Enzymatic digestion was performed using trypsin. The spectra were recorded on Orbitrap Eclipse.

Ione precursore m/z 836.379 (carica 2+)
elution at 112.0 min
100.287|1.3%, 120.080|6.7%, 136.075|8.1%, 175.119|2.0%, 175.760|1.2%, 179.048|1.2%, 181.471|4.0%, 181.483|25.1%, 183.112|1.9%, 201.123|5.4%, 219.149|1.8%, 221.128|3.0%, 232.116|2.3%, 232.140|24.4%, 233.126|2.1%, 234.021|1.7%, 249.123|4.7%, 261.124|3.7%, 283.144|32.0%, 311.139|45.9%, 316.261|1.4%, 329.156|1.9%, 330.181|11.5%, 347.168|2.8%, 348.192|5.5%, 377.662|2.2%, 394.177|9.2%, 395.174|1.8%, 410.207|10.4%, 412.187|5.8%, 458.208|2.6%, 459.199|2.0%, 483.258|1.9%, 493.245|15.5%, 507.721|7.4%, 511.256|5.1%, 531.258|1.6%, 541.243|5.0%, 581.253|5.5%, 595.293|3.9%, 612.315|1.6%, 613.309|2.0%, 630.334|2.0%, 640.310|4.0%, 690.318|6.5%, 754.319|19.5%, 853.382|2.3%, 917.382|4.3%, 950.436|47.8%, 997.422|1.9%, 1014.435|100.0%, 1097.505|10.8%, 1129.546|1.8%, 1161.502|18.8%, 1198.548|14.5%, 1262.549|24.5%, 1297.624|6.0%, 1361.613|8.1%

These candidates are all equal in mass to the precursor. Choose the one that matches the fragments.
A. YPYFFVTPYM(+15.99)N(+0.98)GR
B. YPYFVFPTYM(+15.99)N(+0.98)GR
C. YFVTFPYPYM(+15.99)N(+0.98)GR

C fits best.

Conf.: very high
Ions assigned: Imm-F 120.08, Imm-Y 136.08, y1 175.12, int. VT-18 183.11, int. VT 201.12, int. TF-28 221.13, y2 232.14, int. TF 249.12, int. PY 261.12, a2 283.14, b2 311.14, y3-18 329.16, int. FVT-18 330.18, y3 347.17, int. FVT 348.19, y6(2+) 377.66, b3 410.21, y7(2+) 459.20, a4 483.26, b4-18 493.25, y8(2+) 507.72, b4 511.26, y9(2+) 581.25, b5-18 640.31, y6-64 690.32, y6 754.32, y7-64 853.38, y7 917.38, y8-64 950.44, y8 1014.44, y9-64 1097.51, y9 1161.50, y10-64 1198.55, y10 1262.55, y11-64 1297.62, y11 1361.61